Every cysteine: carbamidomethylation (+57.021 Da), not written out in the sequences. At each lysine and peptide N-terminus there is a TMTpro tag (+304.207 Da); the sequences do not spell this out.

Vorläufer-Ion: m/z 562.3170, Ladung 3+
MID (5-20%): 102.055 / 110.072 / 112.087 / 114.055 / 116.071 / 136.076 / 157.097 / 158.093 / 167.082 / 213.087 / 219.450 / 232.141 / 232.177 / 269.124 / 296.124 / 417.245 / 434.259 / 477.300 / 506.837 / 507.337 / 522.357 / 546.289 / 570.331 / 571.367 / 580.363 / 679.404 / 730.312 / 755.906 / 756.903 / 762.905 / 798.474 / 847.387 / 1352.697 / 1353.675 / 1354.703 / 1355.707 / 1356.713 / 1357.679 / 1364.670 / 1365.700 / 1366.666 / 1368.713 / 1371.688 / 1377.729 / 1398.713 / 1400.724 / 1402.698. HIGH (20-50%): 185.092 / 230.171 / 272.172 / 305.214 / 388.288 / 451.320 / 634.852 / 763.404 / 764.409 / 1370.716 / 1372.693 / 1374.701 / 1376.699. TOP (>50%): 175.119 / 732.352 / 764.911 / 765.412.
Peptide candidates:
#1 TKDGEELER (prob. 99%)
Molecular formula: C59[13C]14H123N15[15N]4O25; Share of listed intensity explained: 29%; Bonds covered: 5 of 8; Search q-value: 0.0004; Precursor neutral mass: 1683.929 Da; Order not shown by the fragments: T1-K2, G4-E5, L7-E8
Peak assignments: E immonium 102.055, R-NH3 immonium 112.087, y1-NH3 158.093, y1 175.119, cleaved tag 305.214, y3 417.245, b3^2+ 477.300, y4 546.289, b5^2+ 570.331, b6^2+ 634.852, y6 732.352, y7 847.387

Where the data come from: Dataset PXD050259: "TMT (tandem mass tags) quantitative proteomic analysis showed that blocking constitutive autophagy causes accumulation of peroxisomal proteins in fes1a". Organism(s): Arabidopsis thaliana. Conditions of this sample: material: seedlings; medium: MS solid medium. Peptides were produced with trypsin as the protease. MS2 spectra: HCD, acquired on Q Exactive HF.